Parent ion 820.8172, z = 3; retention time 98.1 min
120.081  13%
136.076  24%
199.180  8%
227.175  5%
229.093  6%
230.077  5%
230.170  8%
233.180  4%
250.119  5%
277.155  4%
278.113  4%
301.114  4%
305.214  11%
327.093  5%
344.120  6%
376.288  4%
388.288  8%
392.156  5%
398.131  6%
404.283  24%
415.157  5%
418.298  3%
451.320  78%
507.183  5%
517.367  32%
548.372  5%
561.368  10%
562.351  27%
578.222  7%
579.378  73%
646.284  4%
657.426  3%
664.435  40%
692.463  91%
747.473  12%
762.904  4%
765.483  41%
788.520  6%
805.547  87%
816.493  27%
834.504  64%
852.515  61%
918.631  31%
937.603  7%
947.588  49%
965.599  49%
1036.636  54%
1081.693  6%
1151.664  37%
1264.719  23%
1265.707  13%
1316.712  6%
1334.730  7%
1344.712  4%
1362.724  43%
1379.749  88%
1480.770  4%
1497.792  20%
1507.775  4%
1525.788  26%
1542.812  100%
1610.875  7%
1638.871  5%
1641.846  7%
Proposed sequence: [TMTpro]-VLFTSLADNNYIILQK[TMTpro]
P(correct): 0.99
Mods: a TMTpro tag on the N-terminus and a TMTpro tag on K16
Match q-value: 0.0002
Observed mass: 2459.430 Da
Order not fixed by the main ion series: none
Fragment annotation:
120.08	F immonium
136.08	Y immonium
199.18	int. II-CO
227.18	int. II
229.09	int. NN
230.08	int. DN
250.12	int. NY-CO
277.16	int. YI
278.11	int. NY
301.11	int. ADN
305.21	tag ion
344.12	int. DNN
376.29	a1+
392.16	int. NNY
404.28	b1+
415.16	int. ADNN
451.32	y1+
507.18	int. DNNY
517.37	b2+
561.37	y2-H2O+
562.35	y2-NH3+
579.38	y2+
664.44	b3+
692.46	y3+
747.47	b4-H2O+
765.48	b4+
788.52	y4-NH3+
805.55	y4+
834.50	b5-H2O+
852.52	b5+
918.63	y5+
937.60	a6+
947.59	b6-H2O+
965.60	b6+
1036.64	b7+
1081.69	y6+
1151.66	b8+
1265.71	b9+
1362.72	b10-NH3+
1379.75	b10+
1525.79	b11-NH3+
1542.81	b11+
1638.87	b12-NH3+

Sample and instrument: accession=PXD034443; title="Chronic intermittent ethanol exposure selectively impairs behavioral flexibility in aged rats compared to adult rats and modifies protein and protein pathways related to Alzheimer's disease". Taxonomy: Rattus norvegicus. Experimental condition: material: hippocampus; time: young adult (8 weeks old at start); tmt mix: ethanol gavage and water gavage rats; fraction: 21. Peptides were produced with trypsin as the protease. Instrument used: Q Exactive HF.